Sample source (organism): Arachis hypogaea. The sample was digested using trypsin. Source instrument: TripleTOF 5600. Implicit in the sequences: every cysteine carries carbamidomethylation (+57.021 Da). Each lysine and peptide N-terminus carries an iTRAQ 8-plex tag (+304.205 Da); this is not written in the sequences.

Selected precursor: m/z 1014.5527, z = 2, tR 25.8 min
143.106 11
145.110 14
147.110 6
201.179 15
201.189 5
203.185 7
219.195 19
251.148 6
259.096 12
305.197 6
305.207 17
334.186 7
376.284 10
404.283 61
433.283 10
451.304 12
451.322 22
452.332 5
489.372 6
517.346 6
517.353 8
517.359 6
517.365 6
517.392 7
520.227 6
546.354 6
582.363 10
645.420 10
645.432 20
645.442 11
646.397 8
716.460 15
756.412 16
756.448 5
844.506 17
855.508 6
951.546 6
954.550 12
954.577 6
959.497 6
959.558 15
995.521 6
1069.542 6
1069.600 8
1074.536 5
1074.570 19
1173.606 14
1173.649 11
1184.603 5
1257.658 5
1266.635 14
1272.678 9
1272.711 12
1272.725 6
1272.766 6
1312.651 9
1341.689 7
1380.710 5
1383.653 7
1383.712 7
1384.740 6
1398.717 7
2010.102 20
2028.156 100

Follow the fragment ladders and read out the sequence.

Precursor (2+) at m/z 1014.5527: neutral mass 2027.091 Da.

y ions read from the C-terminal end; the starting point is water plus a proton (19.018):
y1 451.322: +432.304 = K(+304.21)
y2 582.363: +131.041 = M
y4 756.412: +174.049 = tentatively S + S
y6 954.550: +198.138 = tentatively V + V
y8 1184.603: +230.053 = tentatively D + D
y9 1312.651: +128.048 = Q
Remaining mass between the last y ion and MH+: 715.45 = a stretch that the mass alone does not identify

Starting from a proton (1.007), the b series reads from the N-terminus:
b1 404.283: +403.276 = V with the terminal +304.21
b2 517.365: +113.082 = L/I
b3 645.420: +128.055 = Q
b4 716.460: +71.040 = A
b5 844.506: +128.046 = Q
b7 1074.570: +230.064 = tentatively D + D
b8 1173.649: +99.079 = V
b9 1272.711: +99.062 = V

That gives VLQAQ(230.064 Da)VV(174.049 Da)MK; these steps do not settle the rest. L = Leu or Ile.

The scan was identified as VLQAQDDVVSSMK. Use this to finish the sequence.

- DD: calculated 230.054, observed 230.064
- SS: calculated 174.064, observed 174.049
The peptide's calculated mass is 2027.118 Da.

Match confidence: 99%
Peak assignments:
b1	404.28
y1	451.32
b7	1074.57
b5	844.51
intact tag	305.21
y4	756.41
b4	716.46
b6	959.56
y6	954.55
b9	1272.71
b8	1173.65
y2	582.36
b3	645.42
a1	376.28
y9	1312.65
y7	1069.60
y10	1383.71
b10-H2O	1341.69
b2	517.37
a2	489.37
y5	855.51
y8	1184.60
y1 iso1	452.33